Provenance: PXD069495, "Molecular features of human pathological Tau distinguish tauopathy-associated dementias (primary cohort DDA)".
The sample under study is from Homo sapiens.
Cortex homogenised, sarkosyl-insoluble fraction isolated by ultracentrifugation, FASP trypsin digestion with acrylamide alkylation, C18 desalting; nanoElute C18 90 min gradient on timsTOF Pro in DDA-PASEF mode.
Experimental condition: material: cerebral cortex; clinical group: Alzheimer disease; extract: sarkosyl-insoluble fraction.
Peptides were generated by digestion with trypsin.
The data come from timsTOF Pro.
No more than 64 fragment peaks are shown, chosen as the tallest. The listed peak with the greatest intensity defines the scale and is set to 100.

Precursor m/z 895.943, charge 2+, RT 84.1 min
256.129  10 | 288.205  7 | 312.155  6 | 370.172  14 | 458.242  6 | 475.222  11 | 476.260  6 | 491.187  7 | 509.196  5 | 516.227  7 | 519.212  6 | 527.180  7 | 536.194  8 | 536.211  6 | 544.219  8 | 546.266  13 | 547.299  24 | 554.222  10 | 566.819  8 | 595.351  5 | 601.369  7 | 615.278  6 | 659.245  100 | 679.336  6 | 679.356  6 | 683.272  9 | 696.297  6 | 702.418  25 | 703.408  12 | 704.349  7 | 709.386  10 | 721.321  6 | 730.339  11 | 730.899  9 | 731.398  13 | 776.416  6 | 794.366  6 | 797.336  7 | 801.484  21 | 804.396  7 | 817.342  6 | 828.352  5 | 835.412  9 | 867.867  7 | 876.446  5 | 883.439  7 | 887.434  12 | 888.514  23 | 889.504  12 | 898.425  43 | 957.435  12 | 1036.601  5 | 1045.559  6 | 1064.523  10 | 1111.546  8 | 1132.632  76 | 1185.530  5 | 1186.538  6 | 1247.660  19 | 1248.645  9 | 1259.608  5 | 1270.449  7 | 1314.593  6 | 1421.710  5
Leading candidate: PSANC(+71.04)DPFSVTEALIR, probability 0.99
Chemical formula: C77H123N21O26S
Matched intensity: 45%
Backbone bonds with an ion: 9 of 15
Organism: Homo sapiens
Precursor neutral mass: 1789.871 Da
Residues the ladder does not order: P1-A3, P7-F8, E12-L14, I15-R16
Matched peaks:
m/z 659.245: b6
m/z 1132.632: y10
m/z 702.418: y6
m/z 888.514: y8
m/z 801.484: y7
m/z 1247.660: y11
m/z 370.172: b4
m/z 887.434: precursor-NH3(2+)
m/z 256.129: b3
m/z 566.819: y10(2+)
m/z 544.219: b5
m/z 516.227: a5
m/z 288.205: y2
m/z 601.369: y5
m/z 1421.710: y12